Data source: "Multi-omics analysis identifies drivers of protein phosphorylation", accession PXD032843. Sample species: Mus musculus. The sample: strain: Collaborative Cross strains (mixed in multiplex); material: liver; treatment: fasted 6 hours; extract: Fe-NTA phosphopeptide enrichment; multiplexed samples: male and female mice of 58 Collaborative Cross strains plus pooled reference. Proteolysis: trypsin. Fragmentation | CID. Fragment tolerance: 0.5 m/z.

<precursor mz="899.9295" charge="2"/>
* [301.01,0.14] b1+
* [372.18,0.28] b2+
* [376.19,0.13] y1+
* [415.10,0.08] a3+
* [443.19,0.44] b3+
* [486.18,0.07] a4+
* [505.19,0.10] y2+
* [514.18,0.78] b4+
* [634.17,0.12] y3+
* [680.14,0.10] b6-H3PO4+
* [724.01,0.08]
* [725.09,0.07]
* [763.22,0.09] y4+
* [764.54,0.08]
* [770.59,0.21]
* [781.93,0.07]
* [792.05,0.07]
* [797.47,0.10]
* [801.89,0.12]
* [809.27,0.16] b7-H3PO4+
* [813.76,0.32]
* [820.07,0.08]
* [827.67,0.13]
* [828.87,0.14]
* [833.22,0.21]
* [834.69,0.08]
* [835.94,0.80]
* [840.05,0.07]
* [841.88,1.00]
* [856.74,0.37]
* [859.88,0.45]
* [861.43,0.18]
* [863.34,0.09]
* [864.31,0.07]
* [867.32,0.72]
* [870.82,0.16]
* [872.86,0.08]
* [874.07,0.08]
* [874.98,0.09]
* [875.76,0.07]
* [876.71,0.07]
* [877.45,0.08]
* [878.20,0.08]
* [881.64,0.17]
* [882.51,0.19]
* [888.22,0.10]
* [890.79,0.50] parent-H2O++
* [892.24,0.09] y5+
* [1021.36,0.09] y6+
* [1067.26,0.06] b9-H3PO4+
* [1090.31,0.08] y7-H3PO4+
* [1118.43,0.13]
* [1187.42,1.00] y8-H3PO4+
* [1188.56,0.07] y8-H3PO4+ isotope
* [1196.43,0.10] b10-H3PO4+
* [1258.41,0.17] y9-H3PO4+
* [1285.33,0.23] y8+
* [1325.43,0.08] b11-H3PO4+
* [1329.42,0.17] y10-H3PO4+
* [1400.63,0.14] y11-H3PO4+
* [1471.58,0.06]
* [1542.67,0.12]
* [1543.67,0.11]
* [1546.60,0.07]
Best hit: (+229.16)-AAAAPS(+79.97)EEEEEK(+229.16)
ID confidence: almost certain, 99%
Competing matches: none
Modified residues: a TMT 6/10/11-plex tag on the N-terminus, phosphorylation on S6 and a TMT 6/10/11-plex tag on K12
Formula: C67[13C]8H122N15[15N]2O31P
Calculated monoisotopic mass: 1797.8439 Da
Mass error: +0.3 ppm
Protein's organism: Mus musculus
Order not fixed by the main ion series: P5-S6